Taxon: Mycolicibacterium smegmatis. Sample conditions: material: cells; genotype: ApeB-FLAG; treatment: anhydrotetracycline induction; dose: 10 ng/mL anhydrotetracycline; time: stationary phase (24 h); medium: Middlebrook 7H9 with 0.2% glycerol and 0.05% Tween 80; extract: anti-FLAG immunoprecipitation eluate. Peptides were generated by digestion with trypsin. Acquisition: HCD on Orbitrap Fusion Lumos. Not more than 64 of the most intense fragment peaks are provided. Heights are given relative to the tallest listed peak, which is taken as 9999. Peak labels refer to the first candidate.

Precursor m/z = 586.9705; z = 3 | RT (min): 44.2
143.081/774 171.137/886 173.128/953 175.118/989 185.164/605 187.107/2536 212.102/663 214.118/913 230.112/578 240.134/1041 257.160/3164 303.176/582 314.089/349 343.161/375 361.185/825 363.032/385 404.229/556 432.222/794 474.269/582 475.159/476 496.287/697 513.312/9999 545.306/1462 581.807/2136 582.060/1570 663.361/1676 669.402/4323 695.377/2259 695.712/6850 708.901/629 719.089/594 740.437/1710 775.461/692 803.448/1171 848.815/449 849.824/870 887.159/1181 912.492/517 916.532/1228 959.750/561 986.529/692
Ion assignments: 175.118 is y1 +R; 303.176 is y2 +Q; 513.312 is y4 +PL; 257.160 is y4++; 669.402 is y6 +GV; 740.437 is y7 +A; 143.081 is b2 +AA; 214.118 is b3 +A; 361.185 is b4 +F; 432.222 is b5 +A; 545.306 is b6 +L; 496.287 is y4-NH3; 404.229 is a5; 475.159 is AC[Carbamidomethyl]DQ internal
Putative peptide: AAAFALAC[Carbamidomethyl]DQAGVPLQR (confidence 0.99)
Theoretical neutral mass: 1757.8883 Da | Matched intensity: 46% | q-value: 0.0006 | Peptide ends: one end was not made by the enzyme | Order not shown by the fragments: A7-Q10, G12-V13, P14-L15